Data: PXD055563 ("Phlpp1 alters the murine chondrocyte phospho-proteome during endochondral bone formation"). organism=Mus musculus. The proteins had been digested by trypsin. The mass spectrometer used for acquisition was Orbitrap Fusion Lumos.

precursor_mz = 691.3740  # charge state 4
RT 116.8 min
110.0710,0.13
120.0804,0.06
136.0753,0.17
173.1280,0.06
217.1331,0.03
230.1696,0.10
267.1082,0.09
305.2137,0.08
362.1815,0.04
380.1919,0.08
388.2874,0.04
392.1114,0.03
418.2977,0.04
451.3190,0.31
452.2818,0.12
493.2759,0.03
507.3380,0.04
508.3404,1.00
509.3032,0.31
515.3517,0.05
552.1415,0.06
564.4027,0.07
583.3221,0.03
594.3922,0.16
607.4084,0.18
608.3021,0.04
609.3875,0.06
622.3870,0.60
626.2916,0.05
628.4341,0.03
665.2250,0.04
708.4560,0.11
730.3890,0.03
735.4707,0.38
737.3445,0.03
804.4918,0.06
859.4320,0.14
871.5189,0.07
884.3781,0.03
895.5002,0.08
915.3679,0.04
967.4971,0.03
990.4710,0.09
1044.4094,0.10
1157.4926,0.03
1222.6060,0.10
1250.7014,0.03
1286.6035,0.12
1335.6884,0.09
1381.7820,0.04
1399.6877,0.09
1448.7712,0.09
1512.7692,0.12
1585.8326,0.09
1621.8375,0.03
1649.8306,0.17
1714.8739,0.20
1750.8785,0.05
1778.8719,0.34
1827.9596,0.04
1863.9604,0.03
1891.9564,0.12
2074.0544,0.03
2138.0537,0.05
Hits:
  (tmtpro)-FGIIC(cam)M(ox)EDLIHEIYTVGK(tmtpro) 99%
Formula: C113[13C]14H202N24[15N]4O35S2 | Precursor error: -0.4 ppm | Share of listed intensity explained: 82% | Cleavages seen: 15 of 17 | From protein: Large ribosomal subunit protein uL30 (Rpl7, P14148) | Residues: 204-221 | Protein's organism: Mus musculus | Observed mass: 2761.467 Da | Order taken from the database: M6-D8
Assigned peaks:
110.0710 imm H
120.0804 imm F
136.0753 imm Y
267.1082 int. HE
305.2137 intact tag
362.1815 int. IHE-H2O
380.1919 int. IHE
392.1114 int. M(ox)ED
451.3190 y1
452.2818 b1
493.2759 int. LIHE
508.3404 y2
509.3032 b2
552.1415 int. C(cam)M(ox)ED
594.3922 a3
607.4084 y3
622.3870 b3
708.4560 y4
735.4707 b4
871.5189 y5
895.5002 b5
1222.6060 b8-CH4SO
1250.7014 y8
1286.6035 b8
1335.6884 b9-CH4SO
1399.6877 b9
1448.7712 b10-CH4SO
1512.7692 b10
1585.8326 b11-CH4SO
1621.8375 a11
1649.8306 b11
1714.8739 b12-CH4SO
1750.8785 a12
1778.8719 b12
1827.9596 b13-CH4SO
1863.9604 a13
1891.9564 b13
2138.0537 b15-H2O